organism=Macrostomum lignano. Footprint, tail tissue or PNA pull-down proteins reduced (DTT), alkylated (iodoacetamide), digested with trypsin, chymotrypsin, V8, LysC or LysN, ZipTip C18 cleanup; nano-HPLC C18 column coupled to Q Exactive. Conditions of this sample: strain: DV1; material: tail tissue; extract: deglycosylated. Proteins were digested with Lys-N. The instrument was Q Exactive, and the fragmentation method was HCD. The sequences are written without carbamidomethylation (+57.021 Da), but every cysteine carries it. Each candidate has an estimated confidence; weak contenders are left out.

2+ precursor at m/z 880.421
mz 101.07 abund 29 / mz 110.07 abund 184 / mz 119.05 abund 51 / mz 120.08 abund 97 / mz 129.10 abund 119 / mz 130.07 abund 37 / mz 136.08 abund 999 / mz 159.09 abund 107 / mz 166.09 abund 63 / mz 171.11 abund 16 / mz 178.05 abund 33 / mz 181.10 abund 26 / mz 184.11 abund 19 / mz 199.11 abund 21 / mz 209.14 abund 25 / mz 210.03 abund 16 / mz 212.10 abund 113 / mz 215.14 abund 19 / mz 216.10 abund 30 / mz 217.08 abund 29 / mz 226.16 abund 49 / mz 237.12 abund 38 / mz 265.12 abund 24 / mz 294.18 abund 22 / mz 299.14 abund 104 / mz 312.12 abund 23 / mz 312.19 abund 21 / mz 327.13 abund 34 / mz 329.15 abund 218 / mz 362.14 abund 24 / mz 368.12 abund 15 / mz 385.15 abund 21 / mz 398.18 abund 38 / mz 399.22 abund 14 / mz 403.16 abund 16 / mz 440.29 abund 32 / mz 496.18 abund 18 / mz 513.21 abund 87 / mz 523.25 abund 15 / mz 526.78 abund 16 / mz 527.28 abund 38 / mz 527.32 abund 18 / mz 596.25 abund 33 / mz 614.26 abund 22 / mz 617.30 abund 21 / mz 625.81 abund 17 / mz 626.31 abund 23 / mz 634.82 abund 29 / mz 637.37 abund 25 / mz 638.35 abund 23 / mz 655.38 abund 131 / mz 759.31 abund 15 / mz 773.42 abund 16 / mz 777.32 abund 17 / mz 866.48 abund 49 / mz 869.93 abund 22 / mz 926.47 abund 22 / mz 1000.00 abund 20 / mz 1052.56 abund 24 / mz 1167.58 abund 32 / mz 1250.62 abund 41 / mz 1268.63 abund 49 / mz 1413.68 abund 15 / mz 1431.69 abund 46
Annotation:
* 101.07 = imm(Q)
* 120.08 = imm(F)
* 136.08 = imm(Y)
* 159.09 = imm(W)
* 166.09 = y1
* 171.11 = int. PT-CO
* 181.10 = int. PT-H2O
* 184.11 = int. PN-CO
* 199.11 = int. PT
* 212.10 = int. PN
* 215.14 = int. TL
* 216.10 = int. SQ
* 217.08 = int. DT
* 226.16 = b2
* 237.12 = int. TY-CO
* 265.12 = int. TY
* 294.18 = int. PTL-H2O
* 299.14 = int. YY-CO
* 312.19 = int. PTL
* 327.13 = int. YY
* 329.15 = y2
* 385.15 = int. WDT-H2O
* 398.18 = int. PNW
* 399.22 = int. PTLS
* 403.16 = int. WDT
* 440.29 = b4
* 513.21 = int. PNWD
* 526.78 = b9++
* 527.28 = int. PTLSQ
* 527.32 = b5
* 614.26 = int. PNWDT
* 625.81 = b11-H2O++
* 626.31 = b11-H2O++ M+1
* 634.82 = b11++
* 637.37 = b6-H2O
* 638.35 = b6-NH3
* 655.38 = b6
* 777.32 = int. PNWDTY
* 866.48 = b8
* 1052.56 = b9
* 1167.58 = b10
* 1250.62 = b11-H2O
* 1268.63 = b11
* 1413.68 = b12-H2O
* 1431.69 = b12
Match: KPTLSQPNWDTYYF
How sure: 99%
Close rivals: none in contention
Modified residues: none | Elemental formula: C84H114N18O24 | Monoisotopic mass: 1758.8253 Da | Intensity explained: 80% | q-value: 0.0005 | Observed mass: 1758.827 Da | Cleavage: one end was not made by the enzyme | Order not shown by the fragments: K1-P2, T3-L4, P7-N8